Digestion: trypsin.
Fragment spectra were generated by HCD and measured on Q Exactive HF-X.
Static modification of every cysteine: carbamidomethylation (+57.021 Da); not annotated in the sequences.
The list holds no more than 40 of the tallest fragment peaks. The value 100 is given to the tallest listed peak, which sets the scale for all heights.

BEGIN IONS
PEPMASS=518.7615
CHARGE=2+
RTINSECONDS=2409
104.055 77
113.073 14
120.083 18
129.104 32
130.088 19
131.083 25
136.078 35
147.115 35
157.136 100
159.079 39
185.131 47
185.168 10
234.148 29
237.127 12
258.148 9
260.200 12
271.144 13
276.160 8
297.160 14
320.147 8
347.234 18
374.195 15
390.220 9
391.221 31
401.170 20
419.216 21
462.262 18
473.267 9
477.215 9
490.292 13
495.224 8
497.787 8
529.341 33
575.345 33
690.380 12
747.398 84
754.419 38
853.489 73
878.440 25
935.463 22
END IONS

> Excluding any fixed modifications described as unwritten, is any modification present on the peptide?
Modifications to report: none.

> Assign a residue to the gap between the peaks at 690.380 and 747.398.
The separation is 57.018, consistent with glycine (G) at residue mass 57.021.

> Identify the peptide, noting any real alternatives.
#1 TGMGDIDISK, probability 99%

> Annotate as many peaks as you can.
104.055 [imm(M)], 129.104 [y1-H2O], 130.088 [y1-NH3], 131.083 [a2], 147.115 [y1], 159.079 [b2], 234.148 [y2], 347.234 [y3], 401.170 [internal-GDID], 462.262 [y4], 575.345 [y5], 690.380 [y6], 747.398 [y7], 878.440 [y8], 935.463 [y9]

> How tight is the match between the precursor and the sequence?
Against the calculated m/z of 518.7526, the error is +17.1 ppm.

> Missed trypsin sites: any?
Missed sites: 0.

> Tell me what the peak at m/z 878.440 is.
m/z 878.440 is identified as y8, representing the last 8 residues (MGDIDISK), charge 1+.

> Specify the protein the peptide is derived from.
Alkaline shock response membrane anchor protein AmaP (CKN69_00110, A0A2R7ZWH2, Carnobacterium divergens), residues 83 to 92 (other genes whose proteins hold it: 1).